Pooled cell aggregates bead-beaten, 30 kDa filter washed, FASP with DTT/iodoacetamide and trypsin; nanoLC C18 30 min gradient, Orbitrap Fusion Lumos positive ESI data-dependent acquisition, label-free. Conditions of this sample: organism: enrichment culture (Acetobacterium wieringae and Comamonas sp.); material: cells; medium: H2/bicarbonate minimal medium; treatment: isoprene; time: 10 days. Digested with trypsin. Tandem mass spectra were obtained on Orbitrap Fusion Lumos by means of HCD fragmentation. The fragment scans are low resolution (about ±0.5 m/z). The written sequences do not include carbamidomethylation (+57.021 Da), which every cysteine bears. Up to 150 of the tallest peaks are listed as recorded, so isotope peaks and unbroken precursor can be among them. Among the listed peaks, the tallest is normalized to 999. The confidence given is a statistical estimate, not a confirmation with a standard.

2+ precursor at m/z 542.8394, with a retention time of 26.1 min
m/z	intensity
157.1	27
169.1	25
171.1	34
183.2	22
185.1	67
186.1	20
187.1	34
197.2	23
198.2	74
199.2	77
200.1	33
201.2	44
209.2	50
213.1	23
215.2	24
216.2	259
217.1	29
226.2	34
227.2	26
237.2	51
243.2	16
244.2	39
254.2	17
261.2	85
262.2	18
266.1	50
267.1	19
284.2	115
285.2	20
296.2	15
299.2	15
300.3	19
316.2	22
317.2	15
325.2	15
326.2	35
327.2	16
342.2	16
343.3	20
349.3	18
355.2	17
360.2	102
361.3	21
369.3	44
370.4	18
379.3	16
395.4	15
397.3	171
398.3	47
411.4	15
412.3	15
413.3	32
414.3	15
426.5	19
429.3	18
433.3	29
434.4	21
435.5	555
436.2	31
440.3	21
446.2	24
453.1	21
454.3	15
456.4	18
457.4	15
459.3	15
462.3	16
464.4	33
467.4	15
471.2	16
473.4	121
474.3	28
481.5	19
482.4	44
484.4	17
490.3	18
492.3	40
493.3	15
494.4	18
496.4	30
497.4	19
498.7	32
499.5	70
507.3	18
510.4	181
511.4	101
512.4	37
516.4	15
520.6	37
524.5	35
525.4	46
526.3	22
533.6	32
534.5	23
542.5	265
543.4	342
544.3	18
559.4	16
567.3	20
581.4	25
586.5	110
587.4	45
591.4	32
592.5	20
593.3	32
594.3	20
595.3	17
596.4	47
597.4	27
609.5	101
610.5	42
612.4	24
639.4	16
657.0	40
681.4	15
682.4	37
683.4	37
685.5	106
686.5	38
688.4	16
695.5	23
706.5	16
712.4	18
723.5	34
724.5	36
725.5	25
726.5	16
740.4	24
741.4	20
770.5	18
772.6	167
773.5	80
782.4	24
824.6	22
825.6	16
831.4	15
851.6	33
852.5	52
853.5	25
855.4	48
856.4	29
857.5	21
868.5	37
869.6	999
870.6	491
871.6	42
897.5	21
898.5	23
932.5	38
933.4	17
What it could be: {"SKPSVIIVNK": "99%"}
Modified residues: none | Precursor error: -0.9 ppm | Share of listed intensity explained: 44% | Precursor neutral mass: 1083.664 Da | Order taken from the database: S1-K2, N9-K10
Peak annotations:
* 261.2 = y2
* 360.2 = y3
* 473.4 = y4
* 586.5 = y5
* 685.5 = y6
* 772.6 = y7
* 869.6 = y8
* 435.5 = y8(2+)
* 216.2 = b2
* 612.4 = b6
* 824.6 = b8
* 851.6 = y8-H2O
* 852.5 = y8-NH3
* 198.2 = b2-H2O
* 199.2 = b2-NH3
* 361.3 = y3 iso1
* 474.3 = y4 iso1
* 587.4 = y5 iso1
* 686.5 = y6 iso1
* 773.5 = y7 iso1
* 853.5 = y8-NH3 iso1
* 870.6 = y8 iso1